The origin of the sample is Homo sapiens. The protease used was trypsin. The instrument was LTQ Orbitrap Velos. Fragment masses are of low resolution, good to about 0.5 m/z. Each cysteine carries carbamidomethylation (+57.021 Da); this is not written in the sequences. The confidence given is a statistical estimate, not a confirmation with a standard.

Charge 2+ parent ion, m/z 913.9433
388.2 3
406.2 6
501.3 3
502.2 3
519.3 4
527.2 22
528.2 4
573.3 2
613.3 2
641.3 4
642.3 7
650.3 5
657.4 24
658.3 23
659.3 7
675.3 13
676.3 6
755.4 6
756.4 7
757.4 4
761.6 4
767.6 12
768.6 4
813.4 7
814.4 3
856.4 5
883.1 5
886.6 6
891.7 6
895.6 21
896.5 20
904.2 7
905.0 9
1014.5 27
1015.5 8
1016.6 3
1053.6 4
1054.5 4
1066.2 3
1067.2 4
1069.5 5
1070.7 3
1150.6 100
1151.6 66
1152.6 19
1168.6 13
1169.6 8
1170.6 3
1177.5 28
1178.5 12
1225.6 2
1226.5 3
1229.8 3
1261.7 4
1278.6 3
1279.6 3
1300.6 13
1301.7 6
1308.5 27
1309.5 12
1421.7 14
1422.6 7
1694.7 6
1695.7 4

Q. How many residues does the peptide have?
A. Residues: 15.

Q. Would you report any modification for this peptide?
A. Yes, this peptide carries a SILAC label on K1 and a heavy SILAC label on R15.

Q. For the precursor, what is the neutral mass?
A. 1825.872 Da, obtained as 2 × (m/z − 1.00728).

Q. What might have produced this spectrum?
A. K[Label:2H(4)]GTDIMYTGTLDCWR[Label:13C(6)]
How sure: 0.99
Lower-ranked matches: none

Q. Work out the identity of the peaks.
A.
527.2 y3 +CWR[Label:13C(6)]
642.3 y4 +D
755.4 y5 +L
856.4 y6 +T
1014.5 y8 +TG
1177.5 y9 +Y
1308.5 y10 +M
1421.7 y11 +I
1694.7 y14 +GTD
406.2 b4
519.3 b5 +I
650.3 b6 +M
813.4 b7 +Y
1300.6 b12
388.2 b4-H2O
501.3 b5-H2O
1168.6 b11-NH3
905.0 parent-H2O(2+)
528.2 y3 iso1
814.4 b7 iso1
1015.5 y8 iso1
1169.6 b11-NH3 iso1
1178.5 y9 iso1
1301.7 b12 iso1
1309.5 y10 iso1
1422.6 y11 iso1
1695.7 y14 iso1

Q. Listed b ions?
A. b4, b5, b6, b7 and b12.

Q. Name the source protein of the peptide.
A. ADP/ATP translocase 2 (SLC25A5, P05141), residues 245 to 259.

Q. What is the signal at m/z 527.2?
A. The m/z 527.2 peak is y3, meaning the last 3 residues (CWR), charge 1+.

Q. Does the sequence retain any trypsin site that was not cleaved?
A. No.